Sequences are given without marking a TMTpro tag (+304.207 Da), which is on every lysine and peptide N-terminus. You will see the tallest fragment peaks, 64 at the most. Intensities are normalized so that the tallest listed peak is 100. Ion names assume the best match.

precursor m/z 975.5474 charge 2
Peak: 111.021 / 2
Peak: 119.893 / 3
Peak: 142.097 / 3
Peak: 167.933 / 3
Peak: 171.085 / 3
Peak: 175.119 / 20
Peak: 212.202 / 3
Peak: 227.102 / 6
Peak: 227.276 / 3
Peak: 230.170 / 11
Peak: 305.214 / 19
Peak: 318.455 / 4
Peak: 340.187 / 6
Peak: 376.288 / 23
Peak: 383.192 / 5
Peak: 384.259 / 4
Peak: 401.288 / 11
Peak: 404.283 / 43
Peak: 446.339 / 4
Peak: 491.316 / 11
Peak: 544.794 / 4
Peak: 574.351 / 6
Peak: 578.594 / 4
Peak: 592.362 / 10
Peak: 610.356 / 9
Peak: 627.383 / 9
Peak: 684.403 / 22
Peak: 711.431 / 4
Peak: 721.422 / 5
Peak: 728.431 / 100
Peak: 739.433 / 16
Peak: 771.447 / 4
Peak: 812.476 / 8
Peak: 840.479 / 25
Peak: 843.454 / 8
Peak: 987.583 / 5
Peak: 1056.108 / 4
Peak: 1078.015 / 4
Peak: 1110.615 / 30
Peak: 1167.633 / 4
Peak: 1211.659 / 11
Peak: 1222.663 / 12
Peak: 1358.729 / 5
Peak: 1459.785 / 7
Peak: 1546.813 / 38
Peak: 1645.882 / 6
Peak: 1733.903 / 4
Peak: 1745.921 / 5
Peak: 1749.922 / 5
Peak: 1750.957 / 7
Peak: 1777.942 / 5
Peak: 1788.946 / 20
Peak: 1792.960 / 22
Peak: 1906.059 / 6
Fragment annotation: {"y1": 175.119, "int. PE": 227.102, "whole tag": 305.214, "int. PEL": 340.187, "a1": 376.288, "int. PVAD": 383.192, "y3-NH3": 384.259, "y3": 401.288, "b1": 404.283, "b2": 491.316, "b3-H2O": 574.351, "b3": 592.362, "y5-NH3": 610.356, "y5": 627.383, "b4-H2O": 721.422, "y6": 728.431, "b4": 739.433, "b5": 840.479, "y7": 843.454, "y10": 1110.615, "y11": 1211.659, "b9": 1222.663, "y12": 1358.729, "y13": 1459.785, "y14": 1546.813}
Peptide: VSTFTPVADTPELLR
P(correct): 99%
Modified residues: only the fixed ones | Molecular formula: C82[13C]7H145N19[15N]2O27 | Error: +0.4 ppm | Explained intensity: 71% | Bond coverage: 10 of 14 | Protein match: Nebulin-related-anchoring protein (Nrap, Q80XB4) | Organism: Mus musculus

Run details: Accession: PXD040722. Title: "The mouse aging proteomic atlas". The sample originates from Mus musculus. Sample details: strain: C57BL/6J; genotype: wild type; mixed in run: ages 6, 15, 24 and 30 months. Protease used: trypsin. For these measurements the instrument was Orbitrap Fusion Lumos.